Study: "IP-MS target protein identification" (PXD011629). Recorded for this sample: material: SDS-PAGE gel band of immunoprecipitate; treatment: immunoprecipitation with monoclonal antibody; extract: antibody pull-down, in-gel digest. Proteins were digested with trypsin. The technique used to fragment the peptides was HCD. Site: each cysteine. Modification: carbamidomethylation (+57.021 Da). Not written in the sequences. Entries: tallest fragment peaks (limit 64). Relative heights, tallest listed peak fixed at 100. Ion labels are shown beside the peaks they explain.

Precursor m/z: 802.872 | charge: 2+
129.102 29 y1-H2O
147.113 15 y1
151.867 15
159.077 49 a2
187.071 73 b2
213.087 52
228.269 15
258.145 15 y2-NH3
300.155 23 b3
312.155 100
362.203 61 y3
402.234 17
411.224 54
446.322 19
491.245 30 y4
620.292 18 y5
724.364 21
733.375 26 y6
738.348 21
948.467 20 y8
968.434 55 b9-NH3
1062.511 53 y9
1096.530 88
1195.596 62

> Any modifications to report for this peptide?
Affirmative: deamidation on Q10.

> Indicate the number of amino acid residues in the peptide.
A total of 14 residues.

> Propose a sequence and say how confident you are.
  DALNENSQLQ[Deamidated]ESQK | 0.99

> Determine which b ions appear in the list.
b2 and b3.

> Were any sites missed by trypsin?
No site was missed.

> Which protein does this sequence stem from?
Melanoma inhibitory activity protein 2 (MIA2, Q96PC5, Homo sapiens), residues 818 to 831.

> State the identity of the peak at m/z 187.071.
The peak at m/z 187.071 belongs to b2, i.e. the first 2 residues (DA), charge 1+.